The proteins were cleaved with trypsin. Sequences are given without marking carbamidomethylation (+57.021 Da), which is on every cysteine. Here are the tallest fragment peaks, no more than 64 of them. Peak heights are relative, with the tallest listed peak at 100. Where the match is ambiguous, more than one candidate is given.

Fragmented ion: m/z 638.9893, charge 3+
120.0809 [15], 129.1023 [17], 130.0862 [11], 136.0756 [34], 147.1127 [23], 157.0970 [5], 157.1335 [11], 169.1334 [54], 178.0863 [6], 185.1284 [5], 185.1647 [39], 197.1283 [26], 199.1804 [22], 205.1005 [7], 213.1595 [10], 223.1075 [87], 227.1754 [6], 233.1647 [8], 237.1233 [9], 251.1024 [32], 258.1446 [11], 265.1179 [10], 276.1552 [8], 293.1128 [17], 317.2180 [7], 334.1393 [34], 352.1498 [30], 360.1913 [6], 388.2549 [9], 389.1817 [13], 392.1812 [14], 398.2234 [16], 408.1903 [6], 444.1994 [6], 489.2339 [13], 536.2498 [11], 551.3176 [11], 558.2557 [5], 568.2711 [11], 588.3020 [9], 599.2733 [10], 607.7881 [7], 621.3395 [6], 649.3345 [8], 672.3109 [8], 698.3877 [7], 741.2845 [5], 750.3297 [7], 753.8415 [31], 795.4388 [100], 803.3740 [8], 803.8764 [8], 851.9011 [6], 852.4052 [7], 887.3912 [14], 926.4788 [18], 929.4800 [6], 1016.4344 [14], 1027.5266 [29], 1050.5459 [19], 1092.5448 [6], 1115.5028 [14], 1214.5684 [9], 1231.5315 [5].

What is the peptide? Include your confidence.
LVPVYEVVEHDEMVEK
Assignment confidence: 99%

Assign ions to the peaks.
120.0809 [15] unassigned, 129.1023 [17] y1-H2O, 130.0862 [11] y1-NH3, 136.0756 [34] imm Y, 147.1127 [23] y1, 157.0970 [5] unassigned, 157.1335 [11] unassigned, 169.1334 [54] unassigned, 178.0863 [6] unassigned, 185.1284 [5] unassigned, 185.1647 [39] a2, 197.1283 [26] unassigned, 199.1804 [22] unassigned, 205.1005 [7] unassigned, 213.1595 [10] b2, 223.1075 [87] unassigned, 227.1754 [6] unassigned, 233.1647 [8] unassigned, 237.1233 [9] unassigned, 251.1024 [32] unassigned, 258.1446 [11] y2-H2O, 265.1179 [10] unassigned, 276.1552 [8] y2, 293.1128 [17] unassigned, 317.2180 [7] unassigned, 334.1393 [34] unassigned, 352.1498 [30] unassigned, 360.1913 [6] int. PVY, 388.2549 [9] unassigned, 389.1817 [13] unassigned, 392.1812 [14] int. VYE, 398.2234 [16] unassigned, 408.1903 [6] unassigned, 444.1994 [6] y7 2+, 489.2339 [13] y4-NH3, 536.2498 [11] unassigned, 551.3176 [11] unassigned, 558.2557 [5] y9 2+, 568.2711 [11] y14 3+, 588.3020 [9] int. PVYEV, 599.2733 [10] y10-NH3 2+, 607.7881 [7] y10 2+, 621.3395 [6] unassigned, 649.3345 [8] unassigned, 672.3109 [8] y11 2+, 698.3877 [7] unassigned, 741.2845 [5] unassigned, 750.3297 [7] y6, 753.8415 [31] y12 2+, 795.4388 [100] unassigned, 803.3740 [8] y13 2+, 803.8764 [8] y13 2+ isotope, 851.9011 [6] y14 2+, 852.4052 [7] y14 2+ isotope, 887.3912 [14] y7, 926.4788 [18] unassigned, 929.4800 [6] unassigned, 1016.4344 [14] y8, 1027.5266 [29] unassigned, 1050.5459 [19] unassigned, 1092.5448 [6] unassigned, 1115.5028 [14] y9, 1214.5684 [9] y10, 1231.5315 [5] unassigned.